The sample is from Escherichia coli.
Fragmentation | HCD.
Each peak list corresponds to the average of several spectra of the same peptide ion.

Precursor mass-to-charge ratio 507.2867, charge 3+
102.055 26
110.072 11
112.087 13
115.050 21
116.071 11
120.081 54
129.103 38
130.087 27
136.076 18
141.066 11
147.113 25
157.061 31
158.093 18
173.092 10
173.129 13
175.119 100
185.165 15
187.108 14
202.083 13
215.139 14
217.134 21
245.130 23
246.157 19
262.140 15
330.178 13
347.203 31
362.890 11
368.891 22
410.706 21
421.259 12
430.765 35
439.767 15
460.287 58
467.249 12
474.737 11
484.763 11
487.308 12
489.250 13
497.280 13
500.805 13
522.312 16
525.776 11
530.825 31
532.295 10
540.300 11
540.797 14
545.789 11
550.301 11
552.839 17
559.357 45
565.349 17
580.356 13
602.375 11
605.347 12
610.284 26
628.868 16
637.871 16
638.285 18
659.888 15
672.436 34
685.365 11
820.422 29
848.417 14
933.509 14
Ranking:
#1 SNDVSLPILVLTAR with a sodium ion in place of a proton (+21.982 Da) (unlocalised) (confidence 99%)
Taxon: Escherichia coli
Labelled peaks: 112.087 imm R-NH3, 158.093 y1-NH3, 175.119 y1, 202.083 b2, 246.157 y2, 330.178 y3-NH3, 347.203 y3, 460.287 y4, 559.357 y5, 610.284 a6, 638.285 b6, 659.888 y12 2+, 672.436 y6, 820.422 a8, 848.417 b8